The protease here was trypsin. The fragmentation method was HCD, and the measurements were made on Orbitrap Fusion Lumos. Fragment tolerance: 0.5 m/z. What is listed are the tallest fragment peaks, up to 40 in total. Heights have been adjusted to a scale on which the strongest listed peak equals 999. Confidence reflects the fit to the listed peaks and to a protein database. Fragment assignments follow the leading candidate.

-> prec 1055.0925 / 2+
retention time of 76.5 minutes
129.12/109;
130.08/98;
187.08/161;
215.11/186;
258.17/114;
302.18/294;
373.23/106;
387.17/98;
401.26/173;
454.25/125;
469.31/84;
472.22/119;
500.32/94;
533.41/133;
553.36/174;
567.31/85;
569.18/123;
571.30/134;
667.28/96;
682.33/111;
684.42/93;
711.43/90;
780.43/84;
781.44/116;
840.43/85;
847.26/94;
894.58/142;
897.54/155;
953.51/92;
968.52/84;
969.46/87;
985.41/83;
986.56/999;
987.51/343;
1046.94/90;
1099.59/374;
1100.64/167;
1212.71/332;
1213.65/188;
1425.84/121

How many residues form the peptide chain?
Peptide length = 20 residues.

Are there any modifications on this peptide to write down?
Modifications to report: none.

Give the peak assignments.
986.56	y9
1099.59	y10
987.51	y9 isotope
1212.71	y11
302.18	b3
1213.65	y11 isotope
553.36	b6-H2O
401.26	b4
1100.64	y10 isotope
187.08	b2
897.54	b9
571.30	b6
533.41	y5
1425.84	y13
472.22	a5
781.44	b8-NH3
129.12	y1-H2O
373.23	a4
500.32	b5
684.42	b7
969.46	y9-NH3
968.52	y9-H2O
780.43	b8-H2O

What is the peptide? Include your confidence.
{"SVDVVALNVLLPQDIDSAIK": "99%"}

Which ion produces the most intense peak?
m/z 986.56, ion y9, the last 9 residues (PQDIDSAIK), charge 1+.